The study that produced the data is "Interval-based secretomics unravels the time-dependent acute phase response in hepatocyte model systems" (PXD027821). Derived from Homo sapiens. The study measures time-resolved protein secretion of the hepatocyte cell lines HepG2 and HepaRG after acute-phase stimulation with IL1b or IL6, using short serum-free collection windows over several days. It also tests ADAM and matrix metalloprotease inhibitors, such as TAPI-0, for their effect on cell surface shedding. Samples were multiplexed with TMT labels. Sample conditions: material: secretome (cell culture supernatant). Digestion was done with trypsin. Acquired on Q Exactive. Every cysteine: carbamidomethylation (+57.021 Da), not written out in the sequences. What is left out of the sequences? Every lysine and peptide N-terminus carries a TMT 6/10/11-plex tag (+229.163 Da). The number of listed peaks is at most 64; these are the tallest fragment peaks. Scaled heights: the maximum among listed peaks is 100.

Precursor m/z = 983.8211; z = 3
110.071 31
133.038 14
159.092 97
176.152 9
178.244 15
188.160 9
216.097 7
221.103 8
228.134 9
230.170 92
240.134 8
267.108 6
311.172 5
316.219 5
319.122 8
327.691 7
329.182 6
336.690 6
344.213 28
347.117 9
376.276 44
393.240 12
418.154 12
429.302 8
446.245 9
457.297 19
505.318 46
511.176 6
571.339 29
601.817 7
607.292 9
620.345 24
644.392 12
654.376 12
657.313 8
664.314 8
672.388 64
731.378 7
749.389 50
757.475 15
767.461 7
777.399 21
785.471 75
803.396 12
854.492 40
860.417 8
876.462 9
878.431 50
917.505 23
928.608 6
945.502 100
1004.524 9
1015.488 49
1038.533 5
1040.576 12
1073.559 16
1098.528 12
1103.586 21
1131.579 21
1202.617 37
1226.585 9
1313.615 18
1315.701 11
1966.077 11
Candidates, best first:
1. NLNTLCWAIGSISGAM[+15.9949]HEEDEK, 0.99
Modifications: oxidation on M16
Chemical formula: C120[13C]8H203N31[15N]2O42S2
Theoretical neutral mass: 2948.4414 Da
Cleavages seen: 15 of 21
Interpreted peaks:
| m/z | ion |
|---|---|
| 376.276 | y1 |
| 505.318 | y2 |
| 620.345 | y3 |
| 749.389 | y4 |
| 878.431 | y5 |
| 1015.488 | y6 |
| 344.213 | b1 |
| 457.297 | b2 |
| 571.339 | b3 |
| 672.388 | b4 |
| 785.471 | b5 |
| 945.502 | b6 |
| 1131.579 | b7 |
| 1202.617 | b8 |
| 1315.701 | b9 |
| 731.378 | y4-H2O |
| 860.417 | y5-H2O |
| 1098.528 | y7-CH4SO |
| 1226.585 | y9-CH4SO |
| 1313.615 | y10-CH4SO |
| 654.376 | b4-H2O |
| 767.461 | b5-H2O |
| 316.219 | a1 |
| 429.302 | a2 |
| 644.392 | a4 |
| 757.475 | a5 |
| 917.505 | a6 |
| 1103.586 | a7 |
| 216.097 | internal NT |
| 228.134 | internal LN |
| 267.108 | internal HE |
| 311.172 | internal LNT-H2O |
| 319.122 | internal CW-CO |
| 329.182 | internal LNT |
| 347.117 | internal CW |
| 418.154 | internal CWA |
| 511.176 | internal HEED |
| 110.071 | immonium H |
| 159.092 | immonium W |
| 230.170 | cleaved tag |